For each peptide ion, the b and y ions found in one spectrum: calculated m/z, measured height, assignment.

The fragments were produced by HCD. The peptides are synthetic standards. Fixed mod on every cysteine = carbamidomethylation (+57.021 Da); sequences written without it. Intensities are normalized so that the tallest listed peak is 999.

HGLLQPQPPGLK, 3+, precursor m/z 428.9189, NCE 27
ion at 147.113, 114 <y1>
ion at 159.113, 8 <y3++>
ion at 195.088, 98 <b2>
ion at 256.166, 55 <y5++>
ion at 260.197, 13 <y2>
ion at 275.161, 59 <b5++>
ion at 308.172, 202 <b3>
ion at 317.218, 34 <y3>
ion at 323.687, 13 <b6++>
ion at 368.721, 247 <y7++>
ion at 414.271, 139 <y4>
ion at 421.256, 412 <b4>
ion at 511.324, 999 <y5>
ion at 549.314, 539 <b5>
ion at 646.367, 59 <b6>
ion at 736.435, 229 <y7>

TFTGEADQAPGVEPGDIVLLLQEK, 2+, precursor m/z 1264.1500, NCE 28
ion at 404.214, 103 <y3>
ion at 517.298, 188 <y4>
ion at 630.382, 143 <y5>
ion at 743.466, 124 <y6>
ion at 850.358, 164 <b8>
ion at 921.395, 590 <b9>
ion at 1224.720, 465 <y11>
ion at 1303.580, 141 <b13>
ion at 1353.762, 331 <y12>
ion at 1606.905, 999 <y15>
ion at 1677.942, 195 <y16>

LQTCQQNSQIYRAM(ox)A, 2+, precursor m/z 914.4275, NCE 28
ion at 237.090, 176 <y2>
ion at 242.150, 999 <b2>
ion at 308.127, 137 <y3>
ion at 343.198, 282 <b3>
ion at 464.229, 656 <y4>
ion at 503.228, 92 <b4>
ion at 627.292, 956 <y5>
ion at 631.287, 129 <b5>
ion at 663.317, 43 <y11++>
ion at 740.376, 519 <y6>
ion at 743.332, 54 <y12++>
ion at 759.345, 88 <b6>
ion at 760.867, 21 <b12++>
ion at 793.856, 50 <y13++>
ion at 796.386, 38 <b13++>
ion at 868.435, 298 <y7>
ion at 869.904, 30 <b14++>
ion at 873.388, 88 <b7>
ion at 955.467, 476 <y8>
ion at 960.420, 105 <b8>
ion at 1069.510, 605 <y9>
ion at 1088.479, 51 <b9>
ion at 1197.568, 466 <y10>
ion at 1201.563, 41 <b10>
ion at 1325.627, 314 <y11>
ion at 1485.657, 189 <y12>
ion at 1520.727, 60 <b12>
ion at 1586.705, 330 <y13>

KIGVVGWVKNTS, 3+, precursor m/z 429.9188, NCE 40
ion at 106.050, 976 <y1>
ion at 207.098, 104 <y2>
ion at 242.186, 208 <b2>
ion at 299.208, 154 <b3>
ion at 321.140, 150 <y3>
ion at 398.276, 999 <b4>
ion at 449.235, 742 <y4>
ion at 495.274, 40 <y9++>
ion at 497.345, 115 <b5>
ion at 548.304, 382 <y5>
ion at 554.366, 249 <b6>
ion at 740.445, 102 <b7>
ion at 791.405, 51 <y7>

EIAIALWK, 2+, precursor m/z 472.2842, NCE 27
ion at 147.113, 61 <y1>
ion at 243.134, 92 <b2>
ion at 259.160, 1 <y4++>
ion at 314.171, 34 <b3>
ion at 315.702, 49 <y5++>
ion at 333.192, 284 <y2>
ion at 351.221, 29 <y6++>
ion at 407.763, 8 <y7++>
ion at 427.255, 4 <b4>
ion at 446.276, 168 <y3>
ion at 498.292, 5 <b5>
ion at 517.313, 999 <y4>
ion at 611.376, 2 <b6>
ion at 630.397, 233 <y5>
ion at 701.434, 600 <y6>
ion at 814.519, 12 <y7>

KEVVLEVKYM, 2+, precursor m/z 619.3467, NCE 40
ion at 150.058, 999 <y1>
ion at 258.145, 492 <b2>
ion at 313.122, 804 <y2>
ion at 357.213, 750 <b3>
ion at 441.217, 524 <y3>
ion at 456.282, 429 <b4>
ion at 540.285, 107 <y4>
ion at 569.366, 299 <b5>
ion at 698.408, 451 <b6>
ion at 797.477, 190 <b7>
ion at 1109.591, 159 <y9>

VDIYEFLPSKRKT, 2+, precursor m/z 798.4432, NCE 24
ion at 215.103, 60 <b2>
ion at 248.160, 36 <y2>
ion at 328.187, 177 <b3>
ion at 404.262, 62 <y3>
ion at 488.801, 18 <y8++>
ion at 491.250, 62 <b4>
ion at 532.357, 15 <y4>
ion at 619.389, 26 <y5>
ion at 620.293, 110 <b5>
ion at 634.854, 279 <y10++>
ion at 674.867, 21 <b11++>
ion at 691.396, 620 <y11++>
ion at 716.441, 999 <y6>
ion at 738.914, 467 <b12++>
ion at 748.909, 125 <y12++>
ion at 767.361, 168 <b6>
ion at 829.525, 257 <y7>
ion at 880.445, 95 <b7>
ion at 976.594, 311 <y8>
ion at 1105.636, 190 <y9>
ion at 1268.700, 141 <y10>

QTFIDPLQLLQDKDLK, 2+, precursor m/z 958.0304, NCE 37
ion at 147.113, 291 <y1>
ion at 230.114, 999 <b2>
ion at 260.197, 480 <y2>
ion at 375.224, 309 <y3>
ion at 377.182, 560 <b3>
ion at 490.266, 65 <b4>
ion at 503.319, 470 <y4>
ion at 605.293, 37 <b5>
ion at 618.346, 382 <y5>
ion at 655.888, 103 <y11++>
ion at 746.404, 336 <y6>
ion at 815.430, 45 <b7>
ion at 859.488, 560 <y7>
ion at 972.572, 399 <y8>
ion at 1100.631, 161 <y9>
ion at 1213.715, 76 <y10>
ion at 1310.768, 680 <y11>
ion at 1425.795, 235 <y12>
ion at 1538.879, 40 <y13>
ion at 1540.837, 31 <b13>
ion at 1685.947, 31 <y14>

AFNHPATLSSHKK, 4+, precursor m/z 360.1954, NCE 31
ion at 147.113, 728 <y1>
ion at 196.115, 43 <y5+++>
ion at 219.113, 102 <b2>
ion at 250.153, 76 <y4++>
ion at 275.208, 290 <y2>
ion at 293.669, 169 <y5++>
ion at 323.522, 92 <y9+++>
ion at 350.211, 67 <y6++>
ion at 407.223, 81 <y11+++>
ion at 412.267, 245 <y3>
ion at 436.253, 106 <y8++>
ion at 456.246, 86 <y12+++>
ion at 484.780, 443 <y9++>
ion at 499.299, 318 <y4>
ion at 553.309, 124 <y10++>
ion at 567.267, 133 <b5>
ion at 586.331, 999 <y5>
ion at 610.331, 68 <y11++>
ion at 699.415, 270 <y6>
ion at 800.462, 285 <y7>
ion at 871.500, 188 <y8>
ion at 968.552, 139 <y9>

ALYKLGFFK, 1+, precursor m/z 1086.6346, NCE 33
ion at 147.113, 85 <y1>
ion at 185.128, 171 <b2>
ion at 294.181, 285 <y2>
ion at 348.192, 233 <b3>
ion at 441.250, 125 <y3>
ion at 476.287, 173 <b4>
ion at 498.271, 692 <y4>
ion at 589.371, 746 <b5>
ion at 611.355, 999 <y5>
ion at 646.392, 488 <b6>
ion at 739.450, 429 <y6>
ion at 793.461, 394 <b7>
ion at 902.513, 295 <y7>
ion at 940.529, 220 <b8>
ion at 1015.598, 39 <y8>

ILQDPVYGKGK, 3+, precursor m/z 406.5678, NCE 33
ion at 147.113, 64 <y1>
ion at 204.134, 287 <y2>
ion at 227.175, 123 <b2>
ion at 276.661, 33 <y5++>
ion at 332.229, 148 <y3>
ion at 355.234, 41 <b3>
ion at 374.721, 176 <y7++>
ion at 389.251, 508 <y4>
ion at 432.235, 14 <y8++>
ion at 470.261, 143 <b4>
ion at 552.314, 999 <y5>
ion at 567.314, 52 <b5>
ion at 651.382, 185 <y6>
ion at 666.382, 15 <b6>
ion at 748.435, 639 <y7>
ion at 863.462, 154 <y8>
ion at 991.521, 11 <y9>